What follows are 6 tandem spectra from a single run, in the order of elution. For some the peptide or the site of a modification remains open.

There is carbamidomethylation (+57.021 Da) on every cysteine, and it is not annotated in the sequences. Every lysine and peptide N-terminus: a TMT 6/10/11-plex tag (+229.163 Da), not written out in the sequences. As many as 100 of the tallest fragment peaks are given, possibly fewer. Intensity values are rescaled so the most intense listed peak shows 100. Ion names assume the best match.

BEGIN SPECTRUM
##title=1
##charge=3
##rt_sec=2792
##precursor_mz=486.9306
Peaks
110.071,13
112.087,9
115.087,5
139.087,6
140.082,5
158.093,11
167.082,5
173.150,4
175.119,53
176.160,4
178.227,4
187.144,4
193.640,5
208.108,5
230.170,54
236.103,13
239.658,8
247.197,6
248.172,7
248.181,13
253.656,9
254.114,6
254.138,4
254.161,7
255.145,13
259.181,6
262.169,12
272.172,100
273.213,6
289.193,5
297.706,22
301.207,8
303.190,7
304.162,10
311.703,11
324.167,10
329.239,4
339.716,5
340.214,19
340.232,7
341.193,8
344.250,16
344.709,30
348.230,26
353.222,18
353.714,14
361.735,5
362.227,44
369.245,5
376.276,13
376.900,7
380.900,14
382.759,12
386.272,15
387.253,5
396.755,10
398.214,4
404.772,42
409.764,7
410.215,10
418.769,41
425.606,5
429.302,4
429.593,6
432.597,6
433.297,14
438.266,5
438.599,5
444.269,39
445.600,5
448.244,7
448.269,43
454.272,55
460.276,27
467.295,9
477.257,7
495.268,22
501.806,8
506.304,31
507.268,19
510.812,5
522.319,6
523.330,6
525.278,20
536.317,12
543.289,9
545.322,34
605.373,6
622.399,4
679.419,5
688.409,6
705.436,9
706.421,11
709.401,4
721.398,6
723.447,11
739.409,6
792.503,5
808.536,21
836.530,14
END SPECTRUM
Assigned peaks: 175.119 y_1 +R; 272.172 y_2 +P; 386.272 b_1 +R; 193.640 b_1^2; 523.330 b_2 +H; 262.169 b_2^2; 622.399 b_3 +V; 311.703 b_3^2; 723.447 b_4 +T; 362.227 b_4^2; 836.530 b_5 +L; 418.769 b_5^2; 467.295 b_6^2 +P; 510.812 b_7^2 +S; 158.093 y_1-NH3; 254.161 y_2-H2O; 255.145 y_2-NH3; 341.193 y_3-H3PO4; 525.278 y_5-H3PO4; 739.409 y_7-H3PO4; 506.304 b_2-NH3; 253.656 b_2-NH3^2; 605.373 b_3-NH3; 303.190 b_3-NH3^2; 705.436 b_4-H2O; 706.421 b_4-NH3; 353.222 b_4-H2O^2; 353.714 b_4-NH3^2; 409.764 b_5-H2O^2; 501.806 b_7-H2O^2; 545.322 b_8-H3PO4^2; 808.536 a_5; 454.272 precursor-H3PO4^3; 110.071 imm. H; 112.087 imm. R-NH3; 230.170 tag ion
Top hit: RHVTLPSS(+79.97)PR
Confidence: secure, 98%
Alternative assignments: none in contention
Monoisotopic mass: 1457.7707 Da; Matched intensity: 51%

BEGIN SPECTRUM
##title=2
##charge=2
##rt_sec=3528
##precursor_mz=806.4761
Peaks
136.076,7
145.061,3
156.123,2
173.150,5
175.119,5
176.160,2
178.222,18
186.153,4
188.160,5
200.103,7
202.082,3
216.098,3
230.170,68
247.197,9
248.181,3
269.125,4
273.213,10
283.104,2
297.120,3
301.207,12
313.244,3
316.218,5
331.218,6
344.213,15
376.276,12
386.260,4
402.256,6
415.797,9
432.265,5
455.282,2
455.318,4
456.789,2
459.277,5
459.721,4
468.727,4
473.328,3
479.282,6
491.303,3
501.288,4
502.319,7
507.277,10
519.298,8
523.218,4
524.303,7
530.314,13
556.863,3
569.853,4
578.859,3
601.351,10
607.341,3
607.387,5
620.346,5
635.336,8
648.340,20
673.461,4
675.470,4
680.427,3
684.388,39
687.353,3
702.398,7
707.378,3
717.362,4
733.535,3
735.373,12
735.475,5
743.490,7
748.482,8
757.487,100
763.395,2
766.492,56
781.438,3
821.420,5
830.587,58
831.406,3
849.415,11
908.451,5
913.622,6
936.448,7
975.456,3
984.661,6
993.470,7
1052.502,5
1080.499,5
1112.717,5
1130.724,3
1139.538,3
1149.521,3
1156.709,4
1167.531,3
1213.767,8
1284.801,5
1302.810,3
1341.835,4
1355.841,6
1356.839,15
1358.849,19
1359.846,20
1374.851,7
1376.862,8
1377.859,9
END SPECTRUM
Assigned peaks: 376.276 y_1 +K; 733.535 y_2 +K; 830.587 y_3 +P; 301.207 b_1 +A; 402.256 b_2 +T; 459.277 b_3 +G; 530.314 b_4 +A; 601.351 b_5 +A; 913.622 y_4-H3PO4; 984.661 y_5-H3PO4; 1112.717 y_7-H3PO4; 556.863 y_7-H3PO4^2; 1213.767 y_8-H3PO4; 607.387 y_8-H3PO4^2; 684.388 b_6-H3PO4; 781.438 b_7-H3PO4; 569.853 b_8-H3PO4^2; 273.213 a_1; 502.319 a_4; 757.487 precursor-H3PO4^2; 200.103 int GAA; 230.170 tag ion
Top hit: ATGAAT(+79.97)PKK
Confidence: secure, 99%
Alternative assignments: none in contention
Monoisotopic mass: 1610.9365 Da; Matched intensity: 43%

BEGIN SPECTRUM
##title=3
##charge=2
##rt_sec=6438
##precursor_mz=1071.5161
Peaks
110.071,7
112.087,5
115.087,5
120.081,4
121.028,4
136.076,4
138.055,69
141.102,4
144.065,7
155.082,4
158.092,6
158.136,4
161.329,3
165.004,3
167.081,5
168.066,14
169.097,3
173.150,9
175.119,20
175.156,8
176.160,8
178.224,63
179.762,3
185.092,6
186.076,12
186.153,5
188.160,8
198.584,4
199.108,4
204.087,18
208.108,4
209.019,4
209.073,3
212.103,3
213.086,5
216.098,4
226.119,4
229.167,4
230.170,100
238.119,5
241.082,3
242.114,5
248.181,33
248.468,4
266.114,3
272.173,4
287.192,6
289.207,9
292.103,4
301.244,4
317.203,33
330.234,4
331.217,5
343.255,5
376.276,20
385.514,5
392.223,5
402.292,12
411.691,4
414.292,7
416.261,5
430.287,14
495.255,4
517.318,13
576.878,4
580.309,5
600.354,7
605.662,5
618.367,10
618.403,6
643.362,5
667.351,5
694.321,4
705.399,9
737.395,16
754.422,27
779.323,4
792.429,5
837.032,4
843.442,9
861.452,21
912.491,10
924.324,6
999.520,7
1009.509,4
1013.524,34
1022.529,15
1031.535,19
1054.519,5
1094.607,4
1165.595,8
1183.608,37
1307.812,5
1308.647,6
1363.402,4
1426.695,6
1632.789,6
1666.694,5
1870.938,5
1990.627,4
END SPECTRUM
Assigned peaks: 175.119 y_1 +R; 416.261 y_4 +GLA; 754.422 y_8; 912.491 y_10 +GT; 999.520 y_11 +S; 1183.608 y_13 +PS; 317.203 b_1 +S; 430.287 b_2 +L; 517.318 b_3 +S; 618.367 b_4 +T; 705.399 b_5 +S; 792.429 b_6 +S; 158.092 y_1-NH3; 737.395 y_8-NH3; 1165.595 y_13-H2O; 1426.695 y_16-H3PO4; 861.452 b_7-H3PO4; 289.207 a_1; 402.292 a_2; 1022.529 precursor-H3PO4^2; 242.114 int GPS; 112.087 imm. R-NH3; 230.170 tag ion
Top hit: SLSTSSS(+79.97)PSSGTPGPSGLAR
Confidence: secure, 98%
Alternative assignments: none in contention
Monoisotopic mass: 2141.0204 Da; Matched intensity: 39%

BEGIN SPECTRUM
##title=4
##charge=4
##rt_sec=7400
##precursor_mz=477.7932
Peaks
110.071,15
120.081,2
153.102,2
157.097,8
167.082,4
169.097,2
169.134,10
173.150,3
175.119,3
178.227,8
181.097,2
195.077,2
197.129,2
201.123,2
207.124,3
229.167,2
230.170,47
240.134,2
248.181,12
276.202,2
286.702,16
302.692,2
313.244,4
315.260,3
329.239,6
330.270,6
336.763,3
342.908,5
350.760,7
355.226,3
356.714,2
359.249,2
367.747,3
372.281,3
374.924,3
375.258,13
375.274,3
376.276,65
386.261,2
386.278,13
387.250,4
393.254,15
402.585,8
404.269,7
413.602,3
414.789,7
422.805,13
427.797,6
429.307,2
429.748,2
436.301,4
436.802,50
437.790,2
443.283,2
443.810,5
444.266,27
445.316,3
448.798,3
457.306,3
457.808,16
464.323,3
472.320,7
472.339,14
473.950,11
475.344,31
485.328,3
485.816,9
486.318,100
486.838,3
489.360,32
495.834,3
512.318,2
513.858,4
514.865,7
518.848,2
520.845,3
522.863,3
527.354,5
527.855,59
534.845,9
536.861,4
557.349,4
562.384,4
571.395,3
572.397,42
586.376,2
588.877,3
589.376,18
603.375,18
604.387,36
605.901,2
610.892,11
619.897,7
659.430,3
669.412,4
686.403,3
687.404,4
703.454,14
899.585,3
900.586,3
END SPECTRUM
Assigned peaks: 376.276 y_1 +K; 475.344 y_2 +V; 572.397 y_3 +P; 286.702 y_3^2; 659.430 y_4 +S; 350.760 b_2^2 +LK; 386.278 b_3^2 +A; 436.802 b_4^2 +T; 359.249 y_1-NH3; 427.797 b_4-H2O^2; 527.855 b_6-H3PO4^2; 619.897 b_8-H3PO4^2; 315.260 a_1; 230.170 tag ion
Top hit: LKATVT(+79.97)PSPVK
Confidence: favoured, 75%
Alternative assignments: LKAT(+79.97)VTPSPVK (outside chance, 20%)
The doubt is over which residue is modified.

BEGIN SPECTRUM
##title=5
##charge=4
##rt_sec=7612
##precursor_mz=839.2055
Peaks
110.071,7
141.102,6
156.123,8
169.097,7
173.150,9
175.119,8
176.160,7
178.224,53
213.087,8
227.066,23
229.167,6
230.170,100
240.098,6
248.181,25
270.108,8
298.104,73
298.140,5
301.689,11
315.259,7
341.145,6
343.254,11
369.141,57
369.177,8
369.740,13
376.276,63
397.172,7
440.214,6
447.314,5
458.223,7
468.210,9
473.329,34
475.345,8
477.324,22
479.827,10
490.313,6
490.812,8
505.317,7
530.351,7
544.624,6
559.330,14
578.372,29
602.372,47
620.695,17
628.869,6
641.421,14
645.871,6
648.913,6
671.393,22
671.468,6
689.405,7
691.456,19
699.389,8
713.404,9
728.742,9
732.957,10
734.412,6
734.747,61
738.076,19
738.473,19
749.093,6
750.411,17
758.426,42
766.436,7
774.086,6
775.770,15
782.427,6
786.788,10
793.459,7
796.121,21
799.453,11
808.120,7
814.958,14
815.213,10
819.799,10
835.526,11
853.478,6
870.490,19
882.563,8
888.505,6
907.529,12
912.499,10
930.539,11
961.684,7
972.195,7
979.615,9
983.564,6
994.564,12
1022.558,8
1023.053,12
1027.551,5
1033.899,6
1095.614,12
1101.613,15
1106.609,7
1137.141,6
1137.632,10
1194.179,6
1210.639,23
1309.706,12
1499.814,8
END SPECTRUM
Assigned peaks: 376.276 y_1 +K; 505.317 y_2 +E; 602.372 y_3 +P; 301.689 y_3^2; 343.254 b_1 +I; 559.330 b_3 +TD; 645.871 b_8^2; 930.539 b_11^2 +PKD; 620.695 b_11^3; 1101.613 b_14^2 +VQD; 734.747 b_14^3; 1137.141 b_15^2 +A; 758.426 b_15^3; 796.121 b_16^3 +I; 819.799 b_17^3 +A; 671.393 y_4-H3PO4; 799.453 y_5-H3PO4; 440.214 y_5-H2O^2; 870.490 y_6-H3PO4; 315.259 a_1; 912.499 int PKDVQD; 230.170 tag ion
Top hit: ITDSEASKPKDVQDAIAQS(+79.97)PEK
Confidence: secure, 98%
Alternative assignments: none in contention
Monoisotopic mass: 3352.7939 Da; Matched intensity: 36%

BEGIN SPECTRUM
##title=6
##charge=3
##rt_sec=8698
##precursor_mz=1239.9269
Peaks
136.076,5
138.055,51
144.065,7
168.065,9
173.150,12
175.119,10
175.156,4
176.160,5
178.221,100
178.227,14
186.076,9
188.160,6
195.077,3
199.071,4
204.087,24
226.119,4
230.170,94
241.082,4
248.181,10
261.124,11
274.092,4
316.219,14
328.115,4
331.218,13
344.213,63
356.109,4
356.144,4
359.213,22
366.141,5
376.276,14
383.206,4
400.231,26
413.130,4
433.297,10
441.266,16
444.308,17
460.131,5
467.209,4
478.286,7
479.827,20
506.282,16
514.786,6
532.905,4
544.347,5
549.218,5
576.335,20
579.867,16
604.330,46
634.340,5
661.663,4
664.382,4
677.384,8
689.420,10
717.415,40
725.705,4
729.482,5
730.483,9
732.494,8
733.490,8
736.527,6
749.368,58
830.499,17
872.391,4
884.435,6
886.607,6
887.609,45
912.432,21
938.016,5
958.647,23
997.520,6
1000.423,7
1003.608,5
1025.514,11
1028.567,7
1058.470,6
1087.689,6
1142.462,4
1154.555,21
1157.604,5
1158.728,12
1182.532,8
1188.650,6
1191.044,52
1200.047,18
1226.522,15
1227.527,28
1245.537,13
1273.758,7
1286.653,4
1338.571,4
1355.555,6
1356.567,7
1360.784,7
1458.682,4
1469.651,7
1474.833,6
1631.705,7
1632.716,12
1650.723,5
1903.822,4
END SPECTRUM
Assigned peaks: 376.276 y_1 +K; 433.297 y_2 +G; 887.609 y_4 +PK; 444.308 y_4^2; 958.647 y_5 +A; 479.827 y_5^2; 1087.689 y_6 +E; 544.347 y_6^2; 1158.728 y_7 +A; 579.867 y_7^2; 1273.758 y_8 +D; 1360.784 y_9 +S; 1474.833 y_10 +N; 938.016 y_14^2; 344.213 b_1 +N; 441.266 b_2 +P; 604.330 b_3 +Y; 717.415 b_4 +L; 830.499 b_5 +L; 1028.567 b_7-H3PO4; 1157.604 b_8-H3PO4; 1286.653 b_9-H3PO4; 316.219 a_1; 576.335 a_3; 689.420 a_4; 136.076 imm. Y; 230.170 tag ion
Top hit: NPYLLS(+79.97)EEEDGDGDASIENSDAEAPKGK
Confidence: secure, 99%
Alternative assignments: none in contention
Monoisotopic mass: 3716.7551 Da; Matched intensity: 39%

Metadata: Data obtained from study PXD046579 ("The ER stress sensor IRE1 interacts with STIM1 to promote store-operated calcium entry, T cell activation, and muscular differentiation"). Species sampled: Mus musculus. Phosphoproteomic comparison of IRE1 knockout mouse embryonic fibroblasts with knockout cells re-expressing HA-tagged IRE1, grown in 25 mM glucose medium. Biological replicates of both genotypes were TMT-labelled, pooled and analysed in a single multiplexed run after phosphopeptide enrichment. Experimental condition: strain: mouse embryonic fibroblasts; material: cells; medium: 25 mM glucose medium; extract: Fe-NTA phosphopeptide enrichment; mixed genotypes: IRE1 knockout and IRE1 knockout with IRE1-HA re-expression. Proteolytic enzyme: trypsin. How were the spectra acquired? On Orbitrap Fusion Lumos, using HCD.